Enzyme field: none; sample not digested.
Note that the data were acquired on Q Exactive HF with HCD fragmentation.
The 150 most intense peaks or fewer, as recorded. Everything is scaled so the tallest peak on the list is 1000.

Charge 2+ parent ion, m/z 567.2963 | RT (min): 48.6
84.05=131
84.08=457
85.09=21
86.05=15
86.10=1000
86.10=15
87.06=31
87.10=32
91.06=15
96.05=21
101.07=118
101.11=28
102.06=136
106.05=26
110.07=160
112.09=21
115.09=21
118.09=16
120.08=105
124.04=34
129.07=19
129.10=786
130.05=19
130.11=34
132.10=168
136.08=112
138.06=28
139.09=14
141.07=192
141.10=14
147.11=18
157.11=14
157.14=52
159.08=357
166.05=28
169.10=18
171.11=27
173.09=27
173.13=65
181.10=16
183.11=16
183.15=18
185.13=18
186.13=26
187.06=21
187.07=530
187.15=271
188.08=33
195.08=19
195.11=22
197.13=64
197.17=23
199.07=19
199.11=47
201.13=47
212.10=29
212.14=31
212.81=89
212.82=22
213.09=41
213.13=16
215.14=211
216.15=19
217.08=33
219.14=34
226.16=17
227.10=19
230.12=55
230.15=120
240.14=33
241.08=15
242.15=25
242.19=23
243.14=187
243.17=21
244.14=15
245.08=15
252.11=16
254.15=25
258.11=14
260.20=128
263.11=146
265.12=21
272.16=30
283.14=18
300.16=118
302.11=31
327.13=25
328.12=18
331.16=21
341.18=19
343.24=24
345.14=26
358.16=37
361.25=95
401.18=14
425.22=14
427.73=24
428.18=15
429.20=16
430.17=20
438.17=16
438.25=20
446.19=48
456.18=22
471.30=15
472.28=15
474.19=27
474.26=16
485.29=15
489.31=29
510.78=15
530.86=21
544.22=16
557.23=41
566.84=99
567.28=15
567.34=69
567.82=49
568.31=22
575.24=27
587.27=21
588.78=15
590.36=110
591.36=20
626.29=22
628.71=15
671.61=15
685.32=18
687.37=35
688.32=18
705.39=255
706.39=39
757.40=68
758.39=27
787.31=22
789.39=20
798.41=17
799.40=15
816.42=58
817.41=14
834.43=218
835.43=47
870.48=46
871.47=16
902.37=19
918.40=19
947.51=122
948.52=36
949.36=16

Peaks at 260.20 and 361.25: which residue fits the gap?
Subtraction gives 101.05, which matches the residue mass of threonine (T) (101.05).

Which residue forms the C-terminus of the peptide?
Leucine or isoleucine, written L/I.

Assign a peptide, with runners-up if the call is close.
GELEDTQTKL
Probability: 99%

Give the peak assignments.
{"86.10": "Imm-L/I", "187.07": "b2", "84.08": "Imm-K-NH3", "159.08": "a2", "705.39": "y6", "834.43": "y7", "132.10": "y1", "102.06": "Imm-E", "84.05": "Imm-E-H2O", "260.20": "y2", "947.51": "y8", "300.16": "b3", "101.07": "Imm-Q", "590.36": "y5", "361.25": "y3", "816.42": "y7-H2O", "446.19": "internal-DTQT", "835.43": "y7 isotope", "706.39": "y6 isotope", "358.16": "internal-LED", "948.52": "y8 isotope", "687.37": "y6-H2O", "188.08": "b2 isotope", "87.10": "Imm-L/I isotope", "272.16": "a3", "489.31": "y4", "101.11": "Imm-K", "474.19": "internal-EDTQ", "345.14": "internal-DTQ", "327.13": "internal-DTQ-H2O", "343.24": "y3-H2O", "242.19": "y2-H2O", "243.17": "y2-NH3", "331.16": "internal-TQT", "85.09": "Imm-K-NH3 isotope", "591.36": "y5 isotope", "474.26": "y8++", "429.20": "b4", "472.28": "y4-NH3", "471.30": "y4-H2O", "817.41": "y7-NH3"}